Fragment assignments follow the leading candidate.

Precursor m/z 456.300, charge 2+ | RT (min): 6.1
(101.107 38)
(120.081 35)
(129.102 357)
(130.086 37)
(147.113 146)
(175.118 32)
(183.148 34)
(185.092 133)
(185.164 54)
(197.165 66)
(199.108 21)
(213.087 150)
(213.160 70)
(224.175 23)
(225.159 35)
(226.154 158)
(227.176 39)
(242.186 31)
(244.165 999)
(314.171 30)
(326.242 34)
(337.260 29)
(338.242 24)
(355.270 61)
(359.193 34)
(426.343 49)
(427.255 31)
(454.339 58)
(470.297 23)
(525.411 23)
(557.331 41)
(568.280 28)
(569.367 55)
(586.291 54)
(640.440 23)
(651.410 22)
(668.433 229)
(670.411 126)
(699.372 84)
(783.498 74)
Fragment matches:
244.165	y2
129.102	y1-H2O
668.433	b6
226.154	y2-H2O
213.087	internal-DP
147.113	y1
185.092	internal-DP-CO
670.411	y6
783.498	y7
213.160	internal-LV
355.270	b3
454.339	b4
185.164	internal-LV-CO
426.343	a4
557.331	y5
227.176	internal-LL
101.107	a1
130.086	y1-NH3
225.159	b2-NH3
359.193	y3
326.242	internal-LLV
427.255	internal-LVVD
242.186	b2
314.171	internal-VVD
337.260	b3-H2O
338.242	b3-NH3
640.440	a6
224.175	b2-H2O
651.410	b6-NH3
Rank 1: KLLVVDPK (prob. 99%)
PTMs: none
Theoretical neutral mass: 910.5852 Da
Matched intensity: 87%
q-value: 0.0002

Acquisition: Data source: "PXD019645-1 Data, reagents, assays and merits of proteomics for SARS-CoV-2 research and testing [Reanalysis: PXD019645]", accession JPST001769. Enzymatic digestion was performed using trypsin. Which instrument? Orbitrap Fusion Lumos.